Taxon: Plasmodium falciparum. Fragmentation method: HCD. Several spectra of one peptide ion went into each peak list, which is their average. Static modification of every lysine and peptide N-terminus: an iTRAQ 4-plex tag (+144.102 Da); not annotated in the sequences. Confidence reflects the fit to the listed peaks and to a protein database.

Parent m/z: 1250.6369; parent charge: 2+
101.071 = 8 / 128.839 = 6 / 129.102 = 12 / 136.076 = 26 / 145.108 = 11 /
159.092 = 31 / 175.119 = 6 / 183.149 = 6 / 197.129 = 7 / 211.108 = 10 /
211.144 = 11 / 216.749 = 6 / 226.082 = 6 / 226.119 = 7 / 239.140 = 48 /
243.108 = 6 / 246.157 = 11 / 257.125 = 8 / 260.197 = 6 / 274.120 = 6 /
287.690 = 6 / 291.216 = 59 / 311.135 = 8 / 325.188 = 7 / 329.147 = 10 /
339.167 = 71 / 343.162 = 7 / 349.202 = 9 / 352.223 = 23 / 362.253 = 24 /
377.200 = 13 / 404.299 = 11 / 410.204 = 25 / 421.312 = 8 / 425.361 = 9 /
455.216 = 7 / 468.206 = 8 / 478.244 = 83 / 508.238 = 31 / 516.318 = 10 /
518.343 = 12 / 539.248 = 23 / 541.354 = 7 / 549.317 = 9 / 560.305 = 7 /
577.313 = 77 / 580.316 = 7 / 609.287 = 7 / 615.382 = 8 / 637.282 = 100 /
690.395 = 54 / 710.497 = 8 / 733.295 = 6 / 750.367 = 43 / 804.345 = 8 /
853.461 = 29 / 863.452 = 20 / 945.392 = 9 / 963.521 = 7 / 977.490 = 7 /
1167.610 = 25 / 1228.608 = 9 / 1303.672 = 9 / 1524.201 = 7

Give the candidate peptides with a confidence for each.
TMMELLNQLDGFESTQNIK
Confidence: 0.99

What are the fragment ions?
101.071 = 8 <immonium Q> / 128.839 = 6 <unassigned> / 129.102 = 12 <unassigned> / 136.076 = 26 <unassigned> / 145.108 = 11 <cleaved tag> /
159.092 = 31 <unassigned> / 175.119 = 6 <unassigned> / 183.149 = 6 <unassigned> / 197.129 = 7 <unassigned> / 211.108 = 10 <unassigned> /
211.144 = 11 <unassigned> / 216.749 = 6 <unassigned> / 226.082 = 6 <unassigned> / 226.119 = 7 <unassigned> / 239.140 = 48 <unassigned> /
243.108 = 6 <unassigned> / 246.157 = 11 <b1> / 257.125 = 8 <unassigned> / 260.197 = 6 <unassigned> / 274.120 = 6 <unassigned> /
287.690 = 6 <unassigned> / 291.216 = 59 <y1> / 311.135 = 8 <unassigned> / 325.188 = 7 <unassigned> / 329.147 = 10 <unassigned> /
339.167 = 71 <unassigned> / 343.162 = 7 <unassigned> / 349.202 = 9 <a2> / 352.223 = 23 <unassigned> / 362.253 = 24 <unassigned> /
377.200 = 13 <b2> / 404.299 = 11 <y2> / 410.204 = 25 <unassigned> / 421.312 = 8 <unassigned> / 425.361 = 9 <unassigned> /
455.216 = 7 <unassigned> / 468.206 = 8 <unassigned> / 478.244 = 83 <unassigned> / 508.238 = 31 <b3> / 516.318 = 10 <unassigned> /
518.343 = 12 <y3> / 539.248 = 23 <unassigned> / 541.354 = 7 <unassigned> / 549.317 = 9 <unassigned> / 560.305 = 7 <unassigned> /
577.313 = 77 <unassigned> / 580.316 = 7 <unassigned> / 609.287 = 7 <a4> / 615.382 = 8 <unassigned> / 637.282 = 100 <b4> /
690.395 = 54 <unassigned> / 710.497 = 8 <unassigned> / 733.295 = 6 <unassigned> / 750.367 = 43 <b5> / 804.345 = 8 <unassigned> /
853.461 = 29 <unassigned> / 863.452 = 20 <b6> / 945.392 = 9 <unassigned> / 963.521 = 7 <y7> / 977.490 = 7 <b7> /
1167.610 = 25 <y9> / 1228.608 = 9 <unassigned> / 1303.672 = 9 <unassigned> / 1524.201 = 7 <unassigned>

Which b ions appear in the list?
b1, b2, b3, b4, b5, b6 and b7.